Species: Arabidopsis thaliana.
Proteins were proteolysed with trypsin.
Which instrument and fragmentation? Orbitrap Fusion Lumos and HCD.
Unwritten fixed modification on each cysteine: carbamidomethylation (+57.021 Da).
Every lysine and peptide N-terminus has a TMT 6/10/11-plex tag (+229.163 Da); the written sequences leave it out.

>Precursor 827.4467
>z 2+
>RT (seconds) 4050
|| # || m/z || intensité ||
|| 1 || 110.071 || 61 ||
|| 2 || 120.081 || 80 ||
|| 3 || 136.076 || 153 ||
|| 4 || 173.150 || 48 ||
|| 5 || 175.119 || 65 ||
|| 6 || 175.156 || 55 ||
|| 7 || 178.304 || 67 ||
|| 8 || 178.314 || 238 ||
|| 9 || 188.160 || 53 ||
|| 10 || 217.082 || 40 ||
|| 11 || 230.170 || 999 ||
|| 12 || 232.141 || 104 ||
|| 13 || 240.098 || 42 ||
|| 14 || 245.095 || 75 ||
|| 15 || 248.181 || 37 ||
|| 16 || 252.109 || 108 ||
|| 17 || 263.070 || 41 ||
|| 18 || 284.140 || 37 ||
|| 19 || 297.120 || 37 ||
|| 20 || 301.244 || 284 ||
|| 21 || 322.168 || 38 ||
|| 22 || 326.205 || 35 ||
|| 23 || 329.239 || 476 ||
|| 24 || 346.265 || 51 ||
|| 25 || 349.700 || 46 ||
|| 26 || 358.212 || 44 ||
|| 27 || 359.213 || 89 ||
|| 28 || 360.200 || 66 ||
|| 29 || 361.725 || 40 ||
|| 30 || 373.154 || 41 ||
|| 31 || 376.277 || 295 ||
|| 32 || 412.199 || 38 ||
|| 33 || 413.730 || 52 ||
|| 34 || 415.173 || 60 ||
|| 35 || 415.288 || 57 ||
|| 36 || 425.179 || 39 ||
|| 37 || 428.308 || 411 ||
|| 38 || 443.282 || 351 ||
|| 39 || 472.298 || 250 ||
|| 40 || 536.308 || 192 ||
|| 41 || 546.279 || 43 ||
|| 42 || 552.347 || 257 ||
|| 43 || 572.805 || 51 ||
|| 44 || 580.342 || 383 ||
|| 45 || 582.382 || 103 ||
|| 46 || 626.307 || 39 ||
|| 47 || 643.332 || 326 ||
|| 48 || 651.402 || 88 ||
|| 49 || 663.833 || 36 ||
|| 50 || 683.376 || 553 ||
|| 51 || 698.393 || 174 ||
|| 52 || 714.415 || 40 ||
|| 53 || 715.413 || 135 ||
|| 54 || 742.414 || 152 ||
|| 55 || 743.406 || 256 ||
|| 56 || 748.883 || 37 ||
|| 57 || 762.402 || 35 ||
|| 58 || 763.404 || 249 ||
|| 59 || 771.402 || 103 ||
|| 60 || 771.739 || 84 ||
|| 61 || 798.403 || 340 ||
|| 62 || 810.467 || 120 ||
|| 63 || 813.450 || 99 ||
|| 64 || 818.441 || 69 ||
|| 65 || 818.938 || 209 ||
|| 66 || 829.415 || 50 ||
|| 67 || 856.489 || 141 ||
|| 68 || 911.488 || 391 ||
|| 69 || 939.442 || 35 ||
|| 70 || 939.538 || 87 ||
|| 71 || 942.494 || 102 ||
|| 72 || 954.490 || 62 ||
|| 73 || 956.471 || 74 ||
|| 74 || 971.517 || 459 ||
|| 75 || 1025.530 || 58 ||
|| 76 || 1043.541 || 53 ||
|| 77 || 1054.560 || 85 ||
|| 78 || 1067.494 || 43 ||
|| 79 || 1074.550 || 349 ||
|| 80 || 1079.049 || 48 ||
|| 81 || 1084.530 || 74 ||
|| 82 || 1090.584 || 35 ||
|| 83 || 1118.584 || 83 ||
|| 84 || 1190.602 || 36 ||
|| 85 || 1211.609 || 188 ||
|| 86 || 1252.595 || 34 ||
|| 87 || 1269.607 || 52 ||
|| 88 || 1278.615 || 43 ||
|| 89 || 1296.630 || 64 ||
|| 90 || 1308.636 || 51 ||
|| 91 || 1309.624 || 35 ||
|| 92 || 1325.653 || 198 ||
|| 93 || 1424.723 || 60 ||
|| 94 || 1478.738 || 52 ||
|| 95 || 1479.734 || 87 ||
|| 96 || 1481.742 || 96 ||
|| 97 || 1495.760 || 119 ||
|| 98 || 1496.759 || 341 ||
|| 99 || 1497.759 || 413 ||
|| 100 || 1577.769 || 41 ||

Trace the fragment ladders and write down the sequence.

The precursor appears at m/z 827.4467 with charge 2+; its neutral mass is 1652.879 Da.

y ions: C-terminus first, starting mass water plus a proton (19.018):
y1 376.277: +357.259 = K(+229.16)
y2 536.308: +160.031 = C(+57.02)
y3 683.376: +147.068 = F
y4 798.403: +115.027 = D
y5 911.488: +113.085 = L/I
y6 1074.550: +163.062 = Y
y7 1211.609: +137.059 = H
y8 1325.653: +114.044 = N
From the last y ion to the whole peptide (MH+): 328.23 = V with the terminal +229.16

b ions in order from the N-terminus, measured from a proton (1.007):
b1 329.239: +328.232 = V with the terminal +229.16
b2 443.282: +114.043 = N
b3 580.342: +137.060 = H
b4 743.406: +163.064 = Y
b5 856.489: +113.083 = L/I
b6 971.517: +115.028 = D
b7 1118.584: +147.067 = F
b8 1278.615: +160.031 = C(+57.02)
The whole peptide (MH+ - H2O) lies 357.26 above the last b ion, matching K(+229.16)

The matched peptide is VNHYLDFCK, calculated mass 1652.875 Da. Caveat: nothing in these steps tells L from I.

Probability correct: 99%
Explained peaks:
  110.071 imm(H)
  120.081 imm(F)
  136.076 imm(Y)
  230.170 whole tag
  252.109 NH internal
  301.244 a_1
  329.239 b_1
  376.277 y_1
  415.173 NHY internal
  415.288 a_2
  443.282 b_2
  536.308 y_2
  552.347 a_3
  580.342 b_3
  683.376 y_3
  715.413 a_4
  743.406 b_4
  798.403 y_4
  818.441 prec-H2O++
  818.938 prec-NH3++
  856.489 b_5
  911.488 y_5
  954.490 b_6-NH3
  971.517 b_6
  1074.550 y_6
  1090.584 a_7
  1118.584 b_7
  1211.609 y_7
  1278.615 b_8
  1308.636 y_8-NH3
  1325.653 y_8